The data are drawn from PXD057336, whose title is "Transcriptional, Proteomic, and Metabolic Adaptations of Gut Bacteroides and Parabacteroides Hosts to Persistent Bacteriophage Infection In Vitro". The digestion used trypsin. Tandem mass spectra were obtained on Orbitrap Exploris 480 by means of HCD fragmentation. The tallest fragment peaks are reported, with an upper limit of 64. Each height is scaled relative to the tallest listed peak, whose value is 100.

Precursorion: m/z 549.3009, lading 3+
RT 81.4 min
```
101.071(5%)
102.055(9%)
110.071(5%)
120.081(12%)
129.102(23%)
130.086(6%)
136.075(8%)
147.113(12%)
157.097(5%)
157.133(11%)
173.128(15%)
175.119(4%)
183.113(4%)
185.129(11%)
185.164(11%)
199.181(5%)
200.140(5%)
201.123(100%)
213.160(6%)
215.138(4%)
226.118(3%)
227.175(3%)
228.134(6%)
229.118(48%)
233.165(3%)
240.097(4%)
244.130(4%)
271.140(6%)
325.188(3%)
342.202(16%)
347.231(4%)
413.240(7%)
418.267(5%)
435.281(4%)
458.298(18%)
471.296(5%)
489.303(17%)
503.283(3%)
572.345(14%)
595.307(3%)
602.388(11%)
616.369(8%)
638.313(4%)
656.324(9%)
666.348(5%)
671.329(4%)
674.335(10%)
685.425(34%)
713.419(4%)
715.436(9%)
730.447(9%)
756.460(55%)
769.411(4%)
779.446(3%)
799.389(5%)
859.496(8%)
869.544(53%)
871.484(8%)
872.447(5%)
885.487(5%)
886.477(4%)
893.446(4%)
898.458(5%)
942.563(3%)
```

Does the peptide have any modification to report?
Negative.

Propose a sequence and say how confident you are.
EDKSTIIEQIAATVK
Confidence in the match: 0.90

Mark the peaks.
201.123,y4-NH3++
129.102,y1-H2O+
489.303,y5+
147.113,y1+
602.388,y6+
674.335,b6+
102.055,a1+
656.324,b6-H2O+
730.447,y7+
859.496,y8+
130.086,y1-NH3+
898.458,b8-H2O+
101.071,immonium Q
418.267,y4+
471.296,y5-H2O+
769.411,b7-H2O+
244.130,int. AAT
713.419,y7-NH3+
347.231,y3+
226.118,int. AAT-H2O
Another precursor seems to contribute: DILALNPTIK [z=2] - b2+ 229.118, b3+ 342.202, b4+ 413.240, y4+ 458.298, y5+ 572.345, y6+ 685.425, y7+ 756.460, y8+ 869.544